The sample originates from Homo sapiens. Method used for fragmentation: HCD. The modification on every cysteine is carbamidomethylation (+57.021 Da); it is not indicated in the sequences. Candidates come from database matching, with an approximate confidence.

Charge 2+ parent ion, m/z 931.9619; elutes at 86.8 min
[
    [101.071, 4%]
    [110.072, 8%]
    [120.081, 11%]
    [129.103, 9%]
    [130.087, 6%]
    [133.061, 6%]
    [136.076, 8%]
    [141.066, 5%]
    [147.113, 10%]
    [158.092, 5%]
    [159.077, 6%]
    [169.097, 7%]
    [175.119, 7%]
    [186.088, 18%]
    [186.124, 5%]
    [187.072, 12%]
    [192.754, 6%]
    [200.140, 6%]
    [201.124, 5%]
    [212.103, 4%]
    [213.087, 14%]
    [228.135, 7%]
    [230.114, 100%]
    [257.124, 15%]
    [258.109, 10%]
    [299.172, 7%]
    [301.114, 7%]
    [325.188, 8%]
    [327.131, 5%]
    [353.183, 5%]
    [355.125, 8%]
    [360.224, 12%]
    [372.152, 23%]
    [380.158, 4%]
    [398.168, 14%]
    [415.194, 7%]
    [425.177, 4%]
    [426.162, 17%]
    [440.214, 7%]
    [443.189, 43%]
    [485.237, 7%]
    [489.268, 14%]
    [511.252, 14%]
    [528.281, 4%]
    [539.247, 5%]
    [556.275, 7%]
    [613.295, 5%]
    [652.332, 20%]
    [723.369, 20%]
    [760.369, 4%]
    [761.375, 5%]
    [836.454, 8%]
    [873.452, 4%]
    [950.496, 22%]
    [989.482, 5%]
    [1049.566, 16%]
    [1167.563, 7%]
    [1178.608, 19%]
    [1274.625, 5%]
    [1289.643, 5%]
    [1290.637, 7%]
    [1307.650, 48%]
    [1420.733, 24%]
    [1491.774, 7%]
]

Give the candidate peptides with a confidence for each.
ADANAIEEVNLAYENVK
Assignment confidence: 0.99

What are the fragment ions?
147.11  y1
360.22  y3
489.27  y4
652.33  y5
723.37  y6
836.45  y7
950.50  y8
1049.57  y9
1178.61  y10
1307.65  y11
1420.73  y12
1491.77  y13
187.07  b2
258.11  b3
372.15  b4
443.19  b5
556.28  b6
129.10  y1-H2O
130.09  y1-NH3
1289.64  y11-H2O
355.13  b4-NH3
425.18  b5-H2O
426.16  b5-NH3
539.25  b6-NH3
159.08  a2
230.11  a3
415.19  a5
528.28  a6
158.09  internal AN-CO
186.09  internal AN
200.14  internal NL-CO
228.14  internal NL
257.12  internal ANA
299.17  internal NAI
301.11  internal DAN
136.08  immonium Y
1290.64  y11-H2O iso1

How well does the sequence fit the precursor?
theoretical_mz=931.9602; error=+1.9 ppm.

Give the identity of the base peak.
What appears at m/z 230.114 is a3, namely the first 3 residues (ADA), charge 1+, minus CO.